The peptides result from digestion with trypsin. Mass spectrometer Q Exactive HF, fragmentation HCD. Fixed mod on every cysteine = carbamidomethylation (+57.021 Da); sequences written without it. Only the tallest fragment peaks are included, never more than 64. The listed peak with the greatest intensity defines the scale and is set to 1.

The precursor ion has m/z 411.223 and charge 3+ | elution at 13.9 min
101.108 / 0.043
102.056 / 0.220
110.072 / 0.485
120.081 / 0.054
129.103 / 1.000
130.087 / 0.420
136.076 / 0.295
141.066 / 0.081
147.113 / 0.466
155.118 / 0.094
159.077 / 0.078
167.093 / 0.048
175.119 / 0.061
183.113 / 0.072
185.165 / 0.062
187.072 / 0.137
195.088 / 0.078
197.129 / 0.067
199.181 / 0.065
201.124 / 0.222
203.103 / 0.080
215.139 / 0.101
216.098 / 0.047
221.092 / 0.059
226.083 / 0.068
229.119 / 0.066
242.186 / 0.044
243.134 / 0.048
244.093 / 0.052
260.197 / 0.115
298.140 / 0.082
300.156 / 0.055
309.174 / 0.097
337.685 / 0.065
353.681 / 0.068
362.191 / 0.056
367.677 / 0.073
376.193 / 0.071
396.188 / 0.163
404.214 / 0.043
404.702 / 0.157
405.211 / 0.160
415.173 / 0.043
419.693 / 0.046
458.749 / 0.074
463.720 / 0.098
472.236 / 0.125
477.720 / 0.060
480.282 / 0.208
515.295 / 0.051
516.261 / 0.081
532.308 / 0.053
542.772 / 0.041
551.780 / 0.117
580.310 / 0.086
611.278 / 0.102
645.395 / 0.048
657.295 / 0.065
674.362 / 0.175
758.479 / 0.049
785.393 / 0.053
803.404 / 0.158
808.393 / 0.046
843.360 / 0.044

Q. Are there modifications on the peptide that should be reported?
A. No, none.

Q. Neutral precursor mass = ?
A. 1230.647 Da, from (m/z − 1.00728) × 3.

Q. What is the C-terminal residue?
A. K = lysine.

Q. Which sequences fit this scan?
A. TENELLKQEK
ID confidence: highly likely, 95%

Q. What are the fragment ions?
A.
- 147.11: y1
- 404.21: y3
- 532.31: y4
- 645.40: y5
- 758.48: y6
- 129.10: y1-H2O
- 130.09: y1-NH3
- 203.10: a2
- 101.11: imm. K
- 102.06: imm. E
Apparently also in the isolation window: KADLEGHGYLK/3 at m/z 410.89, with y2 260.20, y4 480.28, y6 674.36, y7 803.40, b8 808.39